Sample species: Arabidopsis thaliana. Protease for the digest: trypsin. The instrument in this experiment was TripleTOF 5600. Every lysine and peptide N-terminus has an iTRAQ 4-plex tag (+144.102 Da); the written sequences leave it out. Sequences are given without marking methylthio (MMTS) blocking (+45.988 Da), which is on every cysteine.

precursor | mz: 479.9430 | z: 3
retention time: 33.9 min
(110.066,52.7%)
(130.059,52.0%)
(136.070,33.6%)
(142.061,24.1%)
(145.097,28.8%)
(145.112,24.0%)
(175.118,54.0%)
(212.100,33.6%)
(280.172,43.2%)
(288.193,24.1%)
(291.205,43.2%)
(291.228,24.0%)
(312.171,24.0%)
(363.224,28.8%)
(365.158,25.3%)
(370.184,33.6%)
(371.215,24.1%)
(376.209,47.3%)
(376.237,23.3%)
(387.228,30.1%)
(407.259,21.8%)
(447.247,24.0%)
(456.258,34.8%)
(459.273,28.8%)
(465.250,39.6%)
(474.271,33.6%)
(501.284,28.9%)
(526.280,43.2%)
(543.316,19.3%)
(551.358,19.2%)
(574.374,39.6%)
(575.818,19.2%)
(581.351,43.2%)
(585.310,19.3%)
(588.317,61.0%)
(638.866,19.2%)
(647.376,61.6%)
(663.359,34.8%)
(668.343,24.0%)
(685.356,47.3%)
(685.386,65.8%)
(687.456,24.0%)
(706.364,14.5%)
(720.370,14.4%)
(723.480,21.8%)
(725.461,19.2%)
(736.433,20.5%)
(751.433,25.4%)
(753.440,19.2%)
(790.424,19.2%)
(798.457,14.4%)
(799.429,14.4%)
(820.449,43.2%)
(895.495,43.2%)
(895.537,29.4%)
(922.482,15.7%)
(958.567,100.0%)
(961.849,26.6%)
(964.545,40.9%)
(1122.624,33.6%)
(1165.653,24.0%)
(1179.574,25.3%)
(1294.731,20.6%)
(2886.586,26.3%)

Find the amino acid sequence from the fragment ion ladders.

Precursor m/z = 479.9430, charge = 3+, neutral mass = 1436.807 Da.

y series, reading in from the C-terminus, initial value water plus a proton (19.018):
y1 175.118: +156.100 = R
y? 588.317: +413.199 = a gap that this step does not resolve
y? 685.386: +97.069 = P
y? 798.457: +113.071 = L/I
y? 1165.653: +367.196 = a gap that this step does not resolve
From the final y ion to the whole peptide (MH+): 272.16 = Q with the terminal +144.10

b-ion ladder, read starting at the N-terminus, from a single proton (1.007):
b? 543.316: +542.309 = a gap that this step does not resolve
b? 753.440: +210.124 = possibly L/I + P (order not shown)
b? 964.545: +211.105 = possibly N + P (order not shown)
From the end of the b ladder to the whole peptide (MH+, less water): 455.26 = a gap that this step does not resolve

b 543.316 plus y 1165.653 differs from the neutral mass plus two protons by 270.15 = possibly N + R (order not shown)
b 543.316 plus y 798.457 differs from the neutral mass plus two protons by 97.05 = P
b 964.545 plus y 588.317 differs from the neutral mass plus two protons by 114.04 = N
b 964.545 plus y 175.118 differs from the neutral mass plus two protons by 299.16 = possibly L/I + W (order not shown)

These singly charged ions give only part of the sequence: Q[270.15]PLPN[299.16]R. L = Leu or Ile.

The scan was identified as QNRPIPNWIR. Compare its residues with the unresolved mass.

The gap of 270.15 is NR, calculated 270.144.
The gap of 299.16 is WI, calculated 299.163.
The peptide's calculated mass is 1436.812 Da.

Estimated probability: 0.99
Ion assignments: 685.386 -> y5, 588.317 -> y4, 175.118 -> y1, 526.280 -> b3-NH3, 964.545 -> b7, 474.271 -> precursor-NH3 3+, 370.184 -> b2-NH3, 312.171 -> b4-NH3 2+, 668.343 -> y5-NH3, 1165.653 -> y9, 736.433 -> b5-NH3, 543.316 -> b3, 575.818 -> b8 2+, 753.440 -> b5, 798.457 -> y6